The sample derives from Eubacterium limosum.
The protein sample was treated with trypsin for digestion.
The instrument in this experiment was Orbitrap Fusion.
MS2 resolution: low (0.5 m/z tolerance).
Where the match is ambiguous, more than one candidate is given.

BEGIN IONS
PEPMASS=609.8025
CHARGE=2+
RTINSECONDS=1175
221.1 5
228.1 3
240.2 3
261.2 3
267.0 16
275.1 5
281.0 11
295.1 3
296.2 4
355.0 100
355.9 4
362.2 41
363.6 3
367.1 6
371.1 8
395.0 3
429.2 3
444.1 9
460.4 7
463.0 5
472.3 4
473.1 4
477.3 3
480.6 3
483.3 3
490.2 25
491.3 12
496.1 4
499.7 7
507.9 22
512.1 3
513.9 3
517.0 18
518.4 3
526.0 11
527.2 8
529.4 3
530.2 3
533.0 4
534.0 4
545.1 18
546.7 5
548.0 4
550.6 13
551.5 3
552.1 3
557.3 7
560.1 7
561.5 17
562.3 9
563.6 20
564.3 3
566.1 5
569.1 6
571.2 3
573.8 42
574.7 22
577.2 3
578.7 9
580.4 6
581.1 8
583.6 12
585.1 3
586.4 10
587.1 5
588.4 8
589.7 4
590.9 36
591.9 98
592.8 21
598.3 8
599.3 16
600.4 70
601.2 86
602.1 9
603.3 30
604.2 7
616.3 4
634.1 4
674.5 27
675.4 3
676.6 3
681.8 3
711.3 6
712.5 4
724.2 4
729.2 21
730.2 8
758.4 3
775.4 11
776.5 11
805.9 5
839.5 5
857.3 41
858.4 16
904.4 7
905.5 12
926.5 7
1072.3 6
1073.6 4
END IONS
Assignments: 275.1 (y2), 362.2 (y3), 444.1 (b4), 472.3 (y4-H2O), 490.2 (y4), 517.0 (y9^2), 545.1 (b5), 599.3 (b6-NH3), 601.2 (p-H2O^2), 603.3 (y5), 604.2 (y5 iso1), 616.3 (b6), 674.5 (y6), 675.4 (y6 iso1), 711.3 (b7-H2O), 729.2 (b7), 730.2 (b7 iso1), 775.4 (y7), 857.3 (b8), 858.4 (b8 iso1), 904.4 (y8), 926.5 (b9-H2O), 1072.3 (b10)
First choice: ADQETALQSQK
Estimated confidence: 0.99
Mods: none; Formula: C49H83N15O21; Precursor mass error: +1.4 ppm; Intensity explained: 34%; Bond coverage: 9 of 10; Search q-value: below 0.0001; Neutral mass: 1217.590 Da; Order not shown by the fragments: A1-D2